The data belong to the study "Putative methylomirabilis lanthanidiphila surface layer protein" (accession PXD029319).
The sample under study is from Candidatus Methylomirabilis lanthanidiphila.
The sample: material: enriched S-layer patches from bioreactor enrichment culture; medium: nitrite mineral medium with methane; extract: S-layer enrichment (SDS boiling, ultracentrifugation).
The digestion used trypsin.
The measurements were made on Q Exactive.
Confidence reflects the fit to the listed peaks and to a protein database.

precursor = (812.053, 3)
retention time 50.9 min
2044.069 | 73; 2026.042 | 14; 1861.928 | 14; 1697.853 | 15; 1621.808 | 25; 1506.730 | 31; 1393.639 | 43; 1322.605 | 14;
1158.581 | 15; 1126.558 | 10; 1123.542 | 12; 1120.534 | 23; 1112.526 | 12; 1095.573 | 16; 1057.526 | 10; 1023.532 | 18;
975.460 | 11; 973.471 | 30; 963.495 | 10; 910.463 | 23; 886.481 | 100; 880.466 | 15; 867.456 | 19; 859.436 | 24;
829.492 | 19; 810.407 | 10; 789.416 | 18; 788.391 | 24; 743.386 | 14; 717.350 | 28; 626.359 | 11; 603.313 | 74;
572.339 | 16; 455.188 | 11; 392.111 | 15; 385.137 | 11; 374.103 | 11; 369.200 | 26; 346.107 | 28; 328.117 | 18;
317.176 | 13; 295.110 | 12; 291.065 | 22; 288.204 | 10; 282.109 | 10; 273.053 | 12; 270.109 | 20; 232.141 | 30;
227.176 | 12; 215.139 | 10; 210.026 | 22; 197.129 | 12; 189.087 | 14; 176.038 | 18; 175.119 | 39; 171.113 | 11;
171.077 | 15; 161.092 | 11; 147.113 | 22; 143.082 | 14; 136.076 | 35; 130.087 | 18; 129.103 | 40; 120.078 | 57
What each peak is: y1 +R (175.119); y2 +G (232.141); y3 +H (369.200); y5 +PH (603.313); y6 +N (717.350); y7 +A (788.391); y8 +A (859.436); y9 +N (973.471); y10 +F (1120.534); y12 +SD (1322.605); y13 +A (1393.639); y14 +L (1506.730); y15++ +L (810.407); y17 +EL (1861.928); y21++ (1123.542); b2 +ST (189.087); b2-H2O (171.077); a2 (161.092); internal-GPD (270.109); internal-PDD (328.117); internal-GPDD (385.137); F immonium (120.078)
Sequence: STGPDDELLLASDFNAANPHHGR (very high, 99%)
Modifications: none; Monoisotopic mass: 2433.1309 Da; Share of listed intensity explained: 41%; Backbone bonds with an ion: 15 of 22; Observed mass: 2433.137 Da